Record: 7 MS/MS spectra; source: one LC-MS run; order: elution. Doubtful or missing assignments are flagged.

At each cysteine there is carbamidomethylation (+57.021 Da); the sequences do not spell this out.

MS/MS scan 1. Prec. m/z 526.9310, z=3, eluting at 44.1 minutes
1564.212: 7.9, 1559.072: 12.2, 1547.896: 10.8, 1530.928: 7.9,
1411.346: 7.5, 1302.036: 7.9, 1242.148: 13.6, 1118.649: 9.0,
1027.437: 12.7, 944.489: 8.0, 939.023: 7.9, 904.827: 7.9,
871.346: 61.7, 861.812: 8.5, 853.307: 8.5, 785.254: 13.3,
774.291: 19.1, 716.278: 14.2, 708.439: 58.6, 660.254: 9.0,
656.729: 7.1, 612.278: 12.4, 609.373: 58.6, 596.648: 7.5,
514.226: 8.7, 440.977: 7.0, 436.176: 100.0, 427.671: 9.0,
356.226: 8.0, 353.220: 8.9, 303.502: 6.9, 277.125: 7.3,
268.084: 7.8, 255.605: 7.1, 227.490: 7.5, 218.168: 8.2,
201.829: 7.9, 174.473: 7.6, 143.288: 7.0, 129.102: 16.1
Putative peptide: KLNPVGVPNDDHHH, probable
Fragment annotation:
353.220 int(PVGV)
356.226 b(3)
436.176 y(7)++
514.226 y(9)++
609.373 b(6)
612.278 y(11)++
660.254 y(5)
708.439 b(7)
716.278 int(PNDDHH)
774.291 y(6)
871.346 y(7)
1027.437 y(9)

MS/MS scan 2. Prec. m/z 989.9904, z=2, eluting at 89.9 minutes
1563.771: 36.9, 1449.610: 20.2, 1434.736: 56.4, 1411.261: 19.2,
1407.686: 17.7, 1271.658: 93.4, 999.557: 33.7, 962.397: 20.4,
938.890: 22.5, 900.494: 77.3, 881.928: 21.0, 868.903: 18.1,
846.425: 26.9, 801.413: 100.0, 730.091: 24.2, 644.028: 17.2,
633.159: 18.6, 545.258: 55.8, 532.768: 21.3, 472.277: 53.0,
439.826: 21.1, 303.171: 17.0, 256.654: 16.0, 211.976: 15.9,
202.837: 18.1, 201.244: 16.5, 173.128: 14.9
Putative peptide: SISQEYGTNVVGGTNPK(succ)K, unlikely / SISQEYGTNVVGGTNPKK(succ), unlikely
These differ only in where the modification sits.
Fragment annotation (top candidate):
173.128 a(2)
472.277 y(3)
545.258 b(5)
801.413 y(7)
846.425 y(15)++
900.494 y(8)
999.557 y(9)
1271.658 y(12)
1434.736 y(13)
1563.771 y(14)

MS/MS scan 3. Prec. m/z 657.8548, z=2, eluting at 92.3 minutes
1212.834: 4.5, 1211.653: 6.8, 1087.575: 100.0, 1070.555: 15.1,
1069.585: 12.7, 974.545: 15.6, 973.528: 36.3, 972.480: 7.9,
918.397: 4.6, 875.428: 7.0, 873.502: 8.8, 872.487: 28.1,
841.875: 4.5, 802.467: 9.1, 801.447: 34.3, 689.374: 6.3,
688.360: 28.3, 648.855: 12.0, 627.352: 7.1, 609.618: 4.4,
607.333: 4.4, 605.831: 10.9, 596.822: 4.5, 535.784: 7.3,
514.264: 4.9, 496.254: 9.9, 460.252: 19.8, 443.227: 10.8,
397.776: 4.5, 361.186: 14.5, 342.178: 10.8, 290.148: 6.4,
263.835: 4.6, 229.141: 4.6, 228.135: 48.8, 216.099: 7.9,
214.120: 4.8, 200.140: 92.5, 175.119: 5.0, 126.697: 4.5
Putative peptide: NINTALK(succ)VADR, probable
Fragment annotation:
175.119 y(1)
200.140 a(2)
216.099 int(NT)
228.135 b(2)
290.148 y(2)
342.178 b(3)
361.186 y(3)
443.227 b(4)
460.252 y(4)
496.254 b(5)-H2O
514.264 b(5)
535.784 y(9)-NH3++
627.352 b(6)
648.855 precursor-H2O++
688.360 y(5)
801.447 y(6)
872.487 y(7)
973.528 y(8)
1070.555 y(9)-NH3
1087.575 y(9)

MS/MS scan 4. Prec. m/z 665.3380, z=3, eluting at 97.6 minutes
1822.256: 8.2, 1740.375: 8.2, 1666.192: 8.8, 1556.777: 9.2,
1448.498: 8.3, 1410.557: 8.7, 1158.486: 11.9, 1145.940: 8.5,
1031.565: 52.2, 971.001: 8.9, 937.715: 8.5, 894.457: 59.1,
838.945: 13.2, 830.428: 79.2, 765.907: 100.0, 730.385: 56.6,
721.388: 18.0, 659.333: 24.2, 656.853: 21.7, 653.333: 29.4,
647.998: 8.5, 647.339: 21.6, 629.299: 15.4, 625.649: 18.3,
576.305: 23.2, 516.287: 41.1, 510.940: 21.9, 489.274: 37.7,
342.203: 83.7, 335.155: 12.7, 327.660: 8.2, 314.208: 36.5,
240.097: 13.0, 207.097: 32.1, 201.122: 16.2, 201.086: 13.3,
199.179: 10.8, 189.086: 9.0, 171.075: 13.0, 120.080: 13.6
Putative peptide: LRK(succ)PIHADPPSFAEQST, possible
Fragment annotation:
120.080 Imm-F
189.086 y(2)-H2O
201.086 int(AE)
207.097 y(2)
335.155 y(3)
516.287 b(8)++
656.853 b(11)++
659.333 precursor-H2O+++
721.388 b(12)-H2O++
730.385 b(12)++
765.907 b(13)++
830.428 b(14)++
894.457 b(15)++
1031.565 b(8)

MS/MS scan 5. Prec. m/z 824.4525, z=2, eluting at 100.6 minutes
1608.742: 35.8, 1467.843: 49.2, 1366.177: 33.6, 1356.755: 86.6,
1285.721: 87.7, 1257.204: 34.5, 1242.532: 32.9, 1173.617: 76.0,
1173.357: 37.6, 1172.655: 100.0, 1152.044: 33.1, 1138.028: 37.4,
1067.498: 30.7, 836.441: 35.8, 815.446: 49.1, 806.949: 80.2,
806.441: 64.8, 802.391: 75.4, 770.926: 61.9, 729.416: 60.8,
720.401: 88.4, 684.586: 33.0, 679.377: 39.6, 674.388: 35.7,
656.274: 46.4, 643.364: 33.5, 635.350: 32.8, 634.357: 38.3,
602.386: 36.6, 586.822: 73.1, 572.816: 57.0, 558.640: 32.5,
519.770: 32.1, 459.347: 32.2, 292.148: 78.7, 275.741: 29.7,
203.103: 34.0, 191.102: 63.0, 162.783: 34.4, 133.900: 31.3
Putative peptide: FLKGK(succ)PNSTVLATTA, unlikely
Fragment annotation:
191.102 y(2)
292.148 y(3)
586.822 b(10)++
634.357 b(11)-H2O++
643.364 b(11)++
674.388 b(5)
720.401 b(13)-H2O++
770.926 b(14)-H2O++
815.446 precursor-H2O++
1285.721 b(11)
1356.755 b(12)

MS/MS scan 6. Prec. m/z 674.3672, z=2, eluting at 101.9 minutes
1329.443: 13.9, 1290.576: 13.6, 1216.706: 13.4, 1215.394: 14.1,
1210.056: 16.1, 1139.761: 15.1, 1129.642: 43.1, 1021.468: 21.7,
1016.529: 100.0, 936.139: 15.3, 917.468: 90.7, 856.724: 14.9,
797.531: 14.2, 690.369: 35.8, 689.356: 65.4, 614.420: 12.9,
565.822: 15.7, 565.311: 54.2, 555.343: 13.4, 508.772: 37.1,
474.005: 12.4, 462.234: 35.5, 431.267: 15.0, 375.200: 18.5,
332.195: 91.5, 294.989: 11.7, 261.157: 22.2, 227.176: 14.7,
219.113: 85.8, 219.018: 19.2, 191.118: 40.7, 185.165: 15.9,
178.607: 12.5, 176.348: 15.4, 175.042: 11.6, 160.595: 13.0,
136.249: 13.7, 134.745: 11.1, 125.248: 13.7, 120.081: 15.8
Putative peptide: AFIVK(succ)NLSNGGK, probable
Fragment annotation:
120.081 Imm-F
191.118 a(2)
219.113 b(2)
261.157 y(3)
332.195 b(3)
375.200 y(4)
431.267 b(4)
462.234 y(5)
508.772 y(9)++
565.311 y(10)++
689.356 y(7)
917.468 y(8)
1016.529 y(9)
1129.642 y(10)

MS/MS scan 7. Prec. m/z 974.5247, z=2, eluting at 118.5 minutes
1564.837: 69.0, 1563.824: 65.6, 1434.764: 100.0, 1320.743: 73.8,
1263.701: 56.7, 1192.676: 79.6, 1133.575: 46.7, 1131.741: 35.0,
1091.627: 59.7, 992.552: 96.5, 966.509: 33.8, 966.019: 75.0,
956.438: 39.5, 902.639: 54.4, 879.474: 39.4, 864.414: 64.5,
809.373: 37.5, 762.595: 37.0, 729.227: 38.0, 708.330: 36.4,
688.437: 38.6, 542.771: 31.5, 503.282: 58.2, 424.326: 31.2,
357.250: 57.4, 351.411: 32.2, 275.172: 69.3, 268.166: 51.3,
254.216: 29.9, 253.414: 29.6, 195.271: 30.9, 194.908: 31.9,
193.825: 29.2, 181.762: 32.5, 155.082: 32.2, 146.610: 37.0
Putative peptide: ITAVENGATVLNYVEVQK, confident
Fragment annotation:
268.166 b(3)-H2O
275.172 y(2)
503.282 y(4)
879.474 y(7)
966.019 precursor-NH3++
992.552 y(8)
1091.627 y(9)
1192.676 y(10)
1263.701 y(11)
1320.743 y(12)
1434.764 y(13)
1563.824 y(14)
1564.837 y(14) isotope

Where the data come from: Sample: Saccharomyces cerevisiae. The study maps lysine succinylation of proteins in purified mitochondria of Saccharomyces cerevisiae. Mitoplasts from wild type and an LSC1 deletion strain (succinyl-CoA ligase subunit) were analysed in biological triplicates, with anti-succinyllysine enrichment and a protein background aliquot. Sample conditions: material: mitochondria (mitoplasts); genotype: wild type; extract: anti-succinyllysine enrichment. Proteins were cut into peptides with trypsin. For these measurements the instrument was LTQ Orbitrap Elite and fragmentation was done by HCD.